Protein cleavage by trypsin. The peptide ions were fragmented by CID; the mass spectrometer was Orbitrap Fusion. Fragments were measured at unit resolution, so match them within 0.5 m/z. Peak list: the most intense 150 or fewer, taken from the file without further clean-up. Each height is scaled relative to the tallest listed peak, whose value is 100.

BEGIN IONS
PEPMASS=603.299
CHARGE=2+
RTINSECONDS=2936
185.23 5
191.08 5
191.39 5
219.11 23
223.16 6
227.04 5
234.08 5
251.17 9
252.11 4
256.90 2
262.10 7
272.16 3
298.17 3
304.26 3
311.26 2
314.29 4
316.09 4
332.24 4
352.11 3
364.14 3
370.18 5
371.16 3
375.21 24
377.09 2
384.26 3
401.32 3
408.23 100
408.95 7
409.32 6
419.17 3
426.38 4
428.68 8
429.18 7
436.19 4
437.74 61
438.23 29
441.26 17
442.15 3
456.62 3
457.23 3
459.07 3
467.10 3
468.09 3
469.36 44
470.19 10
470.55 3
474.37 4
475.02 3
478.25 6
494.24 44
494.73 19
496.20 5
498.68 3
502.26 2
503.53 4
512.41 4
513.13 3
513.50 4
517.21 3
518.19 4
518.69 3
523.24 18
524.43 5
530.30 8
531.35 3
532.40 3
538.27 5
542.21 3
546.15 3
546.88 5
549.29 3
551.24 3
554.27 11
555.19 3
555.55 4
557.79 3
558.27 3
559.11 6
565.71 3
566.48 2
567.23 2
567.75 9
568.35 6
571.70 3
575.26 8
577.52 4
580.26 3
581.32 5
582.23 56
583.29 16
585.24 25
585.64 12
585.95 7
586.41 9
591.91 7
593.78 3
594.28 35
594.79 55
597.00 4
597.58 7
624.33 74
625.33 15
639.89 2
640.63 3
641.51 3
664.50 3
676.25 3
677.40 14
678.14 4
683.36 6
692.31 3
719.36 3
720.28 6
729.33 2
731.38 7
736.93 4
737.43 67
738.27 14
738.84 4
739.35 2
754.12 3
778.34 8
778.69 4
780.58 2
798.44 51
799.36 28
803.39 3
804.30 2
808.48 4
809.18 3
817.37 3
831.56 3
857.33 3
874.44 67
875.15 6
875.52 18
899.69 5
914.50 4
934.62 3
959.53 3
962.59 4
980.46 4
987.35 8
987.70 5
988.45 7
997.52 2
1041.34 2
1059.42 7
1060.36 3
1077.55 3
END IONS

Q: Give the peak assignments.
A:
219.11  b2+
304.26  a3+
314.29  b3-H2O+
332.24  b3+
408.23  y3+
437.74  y7++
441.26  a4+
469.36  b4+
470.19  b4+ isotope
494.24  y8++
523.24  y4+
524.43  y4+ isotope
567.75  y9++
582.23  b5+
583.29  b5+ isotope
594.79  precursor-H2O++
624.33  y5+
625.33  y5+ isotope
683.36  b6+
719.36  y6-H2O+
737.43  y6+
738.27  y6+ isotope
798.44  b7+
799.36  b7+ isotope
874.44  y7+
1059.42  b9+
1060.36  b9+ isotope

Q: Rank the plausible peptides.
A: AFIHITDTC(+57.02)K, probability 0.99

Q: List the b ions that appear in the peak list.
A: b2, b3, b4, b5, b6, b7 and b9.